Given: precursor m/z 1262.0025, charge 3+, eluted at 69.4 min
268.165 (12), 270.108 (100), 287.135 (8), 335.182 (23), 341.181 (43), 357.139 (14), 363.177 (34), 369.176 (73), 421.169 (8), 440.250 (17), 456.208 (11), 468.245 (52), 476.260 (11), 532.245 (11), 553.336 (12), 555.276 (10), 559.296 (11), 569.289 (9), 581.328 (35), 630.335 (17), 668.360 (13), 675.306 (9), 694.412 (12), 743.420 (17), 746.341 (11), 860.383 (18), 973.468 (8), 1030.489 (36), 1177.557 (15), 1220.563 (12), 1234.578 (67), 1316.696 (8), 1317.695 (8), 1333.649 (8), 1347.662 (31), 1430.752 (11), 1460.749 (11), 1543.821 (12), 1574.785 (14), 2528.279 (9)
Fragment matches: 268.165 PVA internal | 270.108 PGD internal | 287.135 y2-NH3 | 357.139 SPGD internal | 363.177 PAGH internal | 369.176 PGDV internal | 468.245 PGDVV internal | 532.245 y4 | 553.336 PVAITA internal | 559.296 PAGHPV internal | 569.289 b6 | 581.328 PGDVVI internal | 668.360 b7 | 675.306 y5 | 746.341 y6 | 860.383 y7 | 973.468 y8 | 1030.489 y9 | 1177.557 y10 | 1234.578 y11 | 1347.662 y12 | 1460.749 y13 | 1574.785 y14
Call: LSPGDVVIIPAGHPVAITASSNLNLLGFGINAE[+14.0157]NNER - 40%; else none of these - 60%
Measured neutral mass: 3782.986 Da

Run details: Proteins were cut into peptides with trypsin. Tandem mass spectra were obtained by HCD.